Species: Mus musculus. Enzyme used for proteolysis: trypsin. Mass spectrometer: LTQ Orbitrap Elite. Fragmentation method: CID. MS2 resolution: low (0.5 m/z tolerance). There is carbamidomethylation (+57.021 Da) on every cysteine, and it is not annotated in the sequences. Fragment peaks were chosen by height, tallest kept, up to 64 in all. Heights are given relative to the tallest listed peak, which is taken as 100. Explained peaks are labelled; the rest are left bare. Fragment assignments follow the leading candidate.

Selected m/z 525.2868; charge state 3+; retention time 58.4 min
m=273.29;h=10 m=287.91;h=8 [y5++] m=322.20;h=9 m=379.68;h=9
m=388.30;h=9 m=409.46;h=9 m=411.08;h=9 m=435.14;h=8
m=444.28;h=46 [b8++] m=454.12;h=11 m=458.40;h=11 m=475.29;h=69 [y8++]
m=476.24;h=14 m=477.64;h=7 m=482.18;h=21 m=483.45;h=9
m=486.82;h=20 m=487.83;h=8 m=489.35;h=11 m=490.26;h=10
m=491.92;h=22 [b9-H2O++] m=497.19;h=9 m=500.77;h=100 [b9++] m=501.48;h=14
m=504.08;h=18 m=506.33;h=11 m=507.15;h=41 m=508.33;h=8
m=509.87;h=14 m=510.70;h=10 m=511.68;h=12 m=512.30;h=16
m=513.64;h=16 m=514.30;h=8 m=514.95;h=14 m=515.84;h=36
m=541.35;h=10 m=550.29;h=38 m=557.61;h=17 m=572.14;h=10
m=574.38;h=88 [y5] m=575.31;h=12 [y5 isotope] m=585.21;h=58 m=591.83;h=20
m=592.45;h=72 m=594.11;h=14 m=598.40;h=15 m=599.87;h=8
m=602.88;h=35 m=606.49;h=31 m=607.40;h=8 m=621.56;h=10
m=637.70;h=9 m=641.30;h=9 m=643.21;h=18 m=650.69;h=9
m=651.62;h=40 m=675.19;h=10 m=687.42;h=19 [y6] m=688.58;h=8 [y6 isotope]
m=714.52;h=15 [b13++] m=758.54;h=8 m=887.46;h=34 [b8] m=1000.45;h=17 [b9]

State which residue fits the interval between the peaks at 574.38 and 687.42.
Measured gap 113.04 versus residue mass 113.08: a match to leucine or isoleucine (L/I).

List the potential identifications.
GELPLDYVLSPKDK
Conf.: 99%
Also possible: none close

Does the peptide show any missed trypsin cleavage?
1, on the C-terminal side of K12.